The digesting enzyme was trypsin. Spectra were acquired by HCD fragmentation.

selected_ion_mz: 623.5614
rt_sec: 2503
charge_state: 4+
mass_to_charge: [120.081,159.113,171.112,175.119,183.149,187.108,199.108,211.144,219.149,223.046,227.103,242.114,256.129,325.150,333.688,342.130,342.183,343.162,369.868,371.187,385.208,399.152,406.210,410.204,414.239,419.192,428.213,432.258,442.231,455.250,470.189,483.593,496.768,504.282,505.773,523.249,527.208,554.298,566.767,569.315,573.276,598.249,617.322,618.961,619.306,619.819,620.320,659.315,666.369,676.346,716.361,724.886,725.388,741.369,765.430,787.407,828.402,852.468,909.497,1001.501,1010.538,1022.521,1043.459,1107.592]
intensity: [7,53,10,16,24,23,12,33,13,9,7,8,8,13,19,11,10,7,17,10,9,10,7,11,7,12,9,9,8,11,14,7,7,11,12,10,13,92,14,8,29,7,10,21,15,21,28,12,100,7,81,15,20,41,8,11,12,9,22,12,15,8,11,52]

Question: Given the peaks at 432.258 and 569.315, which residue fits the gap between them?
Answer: With a residue mass of 137.059, histidine (H) matches the gap of 137.057.

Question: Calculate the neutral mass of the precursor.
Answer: The neutral mass is 2490.216 Da, from (m/z − 1.00728) × 4.

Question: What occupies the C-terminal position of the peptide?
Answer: It is arginine (R).

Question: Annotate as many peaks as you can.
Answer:
a2	159.113
int. GL	171.112
y1	175.119
int. PL-28	183.149
b2	187.108
int. PT	199.108
int. PL	211.144
int. PE	227.103
b3-18	256.129
y6^2	333.688
int. PED	342.130
int. PLM	342.183
int. PTGS	343.162
y11^3	369.868
int. GPED	399.152
b5-18	428.213
y4	432.258
int. PTGSV	442.231
y9^2	455.250
int. PEDQ	470.189
y14^3	483.593
y10-18^2	496.768
y10^2	505.773
y11^2	554.298
y5	569.315
parent-17^4	619.306
y12^2	619.819
y12^2 13C	620.320
y6	666.369
y14^2	724.886
y14^2 13C	725.388
y7	765.430
y8	852.468
y9	909.497
y10	1010.538
b11	1043.459
y11	1107.592

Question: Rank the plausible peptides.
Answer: SVSTAAGPEDQPLMPTGSVPHSGLR, 99%

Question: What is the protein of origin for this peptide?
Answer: Leukocyte immunoglobulin-like receptor subfamily B member 4 (LILRB4, Q8NHJ6), residues 231 to 255.

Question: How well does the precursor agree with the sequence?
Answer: The expected m/z is 623.5616, making the error -0.3 ppm.